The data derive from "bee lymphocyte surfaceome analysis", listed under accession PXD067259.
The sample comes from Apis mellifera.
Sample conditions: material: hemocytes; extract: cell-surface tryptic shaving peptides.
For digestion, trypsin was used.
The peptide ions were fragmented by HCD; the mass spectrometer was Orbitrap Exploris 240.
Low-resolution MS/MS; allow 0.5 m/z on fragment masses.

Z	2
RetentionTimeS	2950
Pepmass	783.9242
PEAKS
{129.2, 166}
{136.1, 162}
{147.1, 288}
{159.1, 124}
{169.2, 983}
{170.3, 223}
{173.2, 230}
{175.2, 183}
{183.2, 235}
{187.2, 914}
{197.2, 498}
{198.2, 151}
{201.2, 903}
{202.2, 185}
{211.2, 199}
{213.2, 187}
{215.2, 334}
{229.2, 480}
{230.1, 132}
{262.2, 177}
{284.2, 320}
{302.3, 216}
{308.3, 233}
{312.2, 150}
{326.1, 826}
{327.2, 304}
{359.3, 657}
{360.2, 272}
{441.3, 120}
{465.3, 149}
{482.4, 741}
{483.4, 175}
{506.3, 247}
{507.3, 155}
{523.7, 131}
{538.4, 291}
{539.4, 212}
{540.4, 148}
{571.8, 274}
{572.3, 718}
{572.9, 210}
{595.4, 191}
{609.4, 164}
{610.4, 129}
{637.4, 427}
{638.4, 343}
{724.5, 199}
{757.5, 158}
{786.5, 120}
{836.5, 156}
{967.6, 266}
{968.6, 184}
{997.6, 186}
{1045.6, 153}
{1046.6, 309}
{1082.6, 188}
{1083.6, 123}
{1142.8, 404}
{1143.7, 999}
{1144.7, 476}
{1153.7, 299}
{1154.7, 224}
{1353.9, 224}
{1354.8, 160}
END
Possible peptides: {"DLPVPPLTEVFPDK": 0.99}
Modifications: none
Chemical formula: C74H115N15O22
Calculated monoisotopic mass: 1565.8341 Da
Mass error: -0.2 ppm
Observed mass: 1565.834 Da
Residues the ladder does not order: D1-L2, P6-V10
Fragment matches: a2 (201.2), b3 (326.1), y3 (359.3), b2 (229.2), y10 (1142.8), y1 (147.1), y10 2+ (571.8), y4 (506.3), b3-H2O (308.3), b2-H2O (211.2), y2 (262.2), y1-H2O (129.2), y9 (1045.6)